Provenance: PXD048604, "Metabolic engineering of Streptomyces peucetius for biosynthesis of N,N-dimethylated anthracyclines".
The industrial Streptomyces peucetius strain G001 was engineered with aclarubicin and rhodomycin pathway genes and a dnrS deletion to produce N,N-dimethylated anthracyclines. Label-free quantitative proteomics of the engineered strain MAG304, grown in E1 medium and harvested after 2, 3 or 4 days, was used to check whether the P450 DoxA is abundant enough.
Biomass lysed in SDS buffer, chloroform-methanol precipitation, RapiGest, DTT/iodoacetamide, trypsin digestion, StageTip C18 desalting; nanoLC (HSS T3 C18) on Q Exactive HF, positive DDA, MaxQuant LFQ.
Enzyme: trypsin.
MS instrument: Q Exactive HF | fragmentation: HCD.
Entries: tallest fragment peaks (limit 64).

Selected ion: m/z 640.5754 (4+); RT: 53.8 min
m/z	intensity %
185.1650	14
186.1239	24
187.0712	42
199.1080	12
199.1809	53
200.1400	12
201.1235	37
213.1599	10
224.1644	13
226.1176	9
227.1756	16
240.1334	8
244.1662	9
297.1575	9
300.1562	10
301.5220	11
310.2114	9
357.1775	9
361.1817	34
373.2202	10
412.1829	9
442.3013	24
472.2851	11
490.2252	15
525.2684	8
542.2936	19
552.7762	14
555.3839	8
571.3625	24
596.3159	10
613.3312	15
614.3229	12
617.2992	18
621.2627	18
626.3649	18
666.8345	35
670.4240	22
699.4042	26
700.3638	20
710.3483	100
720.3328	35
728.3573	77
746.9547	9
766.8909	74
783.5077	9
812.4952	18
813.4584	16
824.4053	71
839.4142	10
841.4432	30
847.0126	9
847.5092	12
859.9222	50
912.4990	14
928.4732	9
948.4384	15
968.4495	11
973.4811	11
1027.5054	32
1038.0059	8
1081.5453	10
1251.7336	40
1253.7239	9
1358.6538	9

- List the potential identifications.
  DALGKENIADLSVERLDVMEADR
Confidence: 99%

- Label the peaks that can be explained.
  internal GK at 186.1239, b2+ at 187.0712, internal LS at 201.1235, b3+ at 300.1562, b4+ at 357.1775, y3+ at 361.1817, y4+ at 490.2252, y9++ at 552.7762, y10++ at 617.2992, y5+ at 621.2627, y11++ at 666.8345, a7+ at 700.3638, y12++ at 710.3483, y6+ at 720.3328, b7+ at 728.3573, y13++ at 766.8909, y14++ at 824.4053, b8+ at 841.4432, y15++ at 859.9222, y8+ at 948.4384, y17++ at 973.4811, b10+ at 1027.5054, y18++ at 1038.0059